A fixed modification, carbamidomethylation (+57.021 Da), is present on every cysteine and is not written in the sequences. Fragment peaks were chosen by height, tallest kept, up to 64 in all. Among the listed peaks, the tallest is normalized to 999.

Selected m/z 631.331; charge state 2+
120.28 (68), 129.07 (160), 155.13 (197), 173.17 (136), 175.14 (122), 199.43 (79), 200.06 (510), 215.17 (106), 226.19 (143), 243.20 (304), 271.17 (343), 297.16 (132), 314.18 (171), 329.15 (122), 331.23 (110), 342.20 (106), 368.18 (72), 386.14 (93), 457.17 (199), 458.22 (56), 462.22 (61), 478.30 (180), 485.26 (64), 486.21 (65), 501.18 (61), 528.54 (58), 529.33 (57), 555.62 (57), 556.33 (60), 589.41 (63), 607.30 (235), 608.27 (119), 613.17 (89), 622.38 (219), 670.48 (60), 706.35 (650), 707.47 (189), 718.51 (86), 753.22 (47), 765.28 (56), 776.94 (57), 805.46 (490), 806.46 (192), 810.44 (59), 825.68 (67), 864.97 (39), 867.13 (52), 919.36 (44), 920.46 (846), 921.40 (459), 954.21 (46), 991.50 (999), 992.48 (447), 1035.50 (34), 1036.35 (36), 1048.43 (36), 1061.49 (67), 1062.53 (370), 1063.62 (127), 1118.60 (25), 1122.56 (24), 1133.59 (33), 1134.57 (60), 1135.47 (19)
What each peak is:
* 175.14 = y1 +R
* 331.23 = y3 +GV
* 478.30 = y4 +F
* 607.30 = y5 +E
* 706.35 = y6 +V
* 805.46 = y7 +V
* 920.46 = y8 +D
* 991.50 = y9 +A
* 1062.53 = y10 +A
* 1133.59 = y11 +A
* 129.07 = b2 +AG
* 200.06 = b3 +A
* 271.17 = b4 +A
* 342.20 = b5 +A
* 457.17 = b6 +D
* 556.33 = b7 +V
* 243.20 = a4
* 314.18 = a5 or y3-NH3
* 622.38 = prec-H2O++
* 458.22 = b6 13C
* 608.27 = y5 13C
* 707.47 = y6 13C
* 806.46 = y7 13C
* 921.40 = y8 13C
* 992.48 = y9 13C
* 1063.62 = y10 13C
Interpretation: AGAAADVVEFGVR, 99%
Mods: none | Theoretical neutral mass: 1260.6463 Da | Matched intensity: 74% | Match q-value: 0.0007 | Neutral mass: 1260.647 Da | Cleavage: one end was not made by the enzyme

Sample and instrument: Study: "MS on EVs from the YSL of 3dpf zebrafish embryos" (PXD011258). Sample source (organism): Danio rerio. Conditions of this sample: material: extracellular vesicles. Digestion was done with trypsin. Precursors were fragmented using HCD; instrument: LTQ Orbitrap. The fragment scans are low resolution (about ±0.5 m/z).